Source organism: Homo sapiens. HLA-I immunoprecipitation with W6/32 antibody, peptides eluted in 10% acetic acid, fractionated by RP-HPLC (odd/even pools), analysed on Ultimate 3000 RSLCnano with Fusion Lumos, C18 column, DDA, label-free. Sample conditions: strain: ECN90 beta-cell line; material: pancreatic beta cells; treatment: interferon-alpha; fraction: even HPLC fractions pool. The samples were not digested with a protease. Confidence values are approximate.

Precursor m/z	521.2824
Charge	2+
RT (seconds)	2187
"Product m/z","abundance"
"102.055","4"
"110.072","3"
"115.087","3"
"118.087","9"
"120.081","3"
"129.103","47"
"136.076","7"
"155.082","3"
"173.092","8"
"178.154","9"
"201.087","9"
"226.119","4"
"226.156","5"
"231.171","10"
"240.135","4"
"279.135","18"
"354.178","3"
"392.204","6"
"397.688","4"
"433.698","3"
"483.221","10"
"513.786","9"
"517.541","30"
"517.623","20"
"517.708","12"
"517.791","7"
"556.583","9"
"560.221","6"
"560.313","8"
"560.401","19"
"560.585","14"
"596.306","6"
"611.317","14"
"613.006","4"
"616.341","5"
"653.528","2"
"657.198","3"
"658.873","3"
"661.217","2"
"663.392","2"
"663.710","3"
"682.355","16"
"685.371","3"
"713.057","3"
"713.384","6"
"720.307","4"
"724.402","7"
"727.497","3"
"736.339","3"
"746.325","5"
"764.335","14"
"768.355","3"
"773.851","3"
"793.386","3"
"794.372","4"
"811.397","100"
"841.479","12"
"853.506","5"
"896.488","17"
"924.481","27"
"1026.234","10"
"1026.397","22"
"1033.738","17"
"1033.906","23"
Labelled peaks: 118.087 -> y1, 231.171 -> y2, 713.384 -> y6, 841.479 -> y7, 201.087 -> b2, 682.355 -> b6, 811.397 -> b7, 924.481 -> b8, 793.386 -> b7-H2O, 794.372 -> b7-NH3, 397.688 -> b7-NH3^2, 173.092 -> a2, 896.488 -> a8, 354.178 -> int. PQQ, 483.221 -> int. PQQE, 596.306 -> int. PQQEL, 102.055 -> immonium E
Proposed peptide: AEKPQQELV
Posterior probability: 99%
Could also be: none close
Molecular formula: C45H76N12O16 | Theoretical neutral mass: 1040.5502 Da | Precursor mass error: +0.0 ppm | Source protein: Neuropeptide FF receptor 2 (NPFFR2, Q9Y5X5) | Protein's organism: Homo sapiens